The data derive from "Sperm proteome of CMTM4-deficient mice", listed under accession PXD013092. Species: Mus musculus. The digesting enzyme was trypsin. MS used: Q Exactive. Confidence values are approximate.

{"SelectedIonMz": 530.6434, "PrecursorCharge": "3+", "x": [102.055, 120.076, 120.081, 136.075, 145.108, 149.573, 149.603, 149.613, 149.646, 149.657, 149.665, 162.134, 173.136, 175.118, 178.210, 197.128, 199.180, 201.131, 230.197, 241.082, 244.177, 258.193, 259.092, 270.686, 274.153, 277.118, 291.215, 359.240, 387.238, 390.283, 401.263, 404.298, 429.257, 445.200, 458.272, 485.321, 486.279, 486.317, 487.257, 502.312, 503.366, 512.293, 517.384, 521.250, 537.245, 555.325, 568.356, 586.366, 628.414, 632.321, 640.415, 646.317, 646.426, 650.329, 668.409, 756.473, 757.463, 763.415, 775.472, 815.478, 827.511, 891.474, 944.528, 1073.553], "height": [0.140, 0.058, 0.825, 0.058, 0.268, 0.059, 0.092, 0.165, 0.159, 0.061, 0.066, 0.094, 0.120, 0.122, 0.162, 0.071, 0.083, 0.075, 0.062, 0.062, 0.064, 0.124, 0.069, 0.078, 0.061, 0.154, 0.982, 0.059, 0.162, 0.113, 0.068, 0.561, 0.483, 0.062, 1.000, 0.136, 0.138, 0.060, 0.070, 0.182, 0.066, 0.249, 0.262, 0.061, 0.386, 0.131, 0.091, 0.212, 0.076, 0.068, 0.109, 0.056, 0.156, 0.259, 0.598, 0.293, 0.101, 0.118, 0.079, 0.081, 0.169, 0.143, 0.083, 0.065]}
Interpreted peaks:
- y1, 175.118
- y4, 537.245
- y5, 650.329
- y6, 763.415
- y8, 891.474
- b1, 244.177
- b3, 485.321
- b4, 586.366
- b6, 756.473
- b7, 827.511
- y5-H2O, 632.321
- b4-H2O, 568.356
- tag ion, 145.108
Assignment: (itraq4)-VLQTLGALLTTC(cam)R 0.99
Elemental formula: C66[13C]3H124N19[15N]O20S
Calculated monoisotopic mass: 1588.9092 Da
Error: -0.6 ppm
Matched intensity: 21%
Backbone bonds with an ion: 9 of 12
Protein's organism: Mus musculus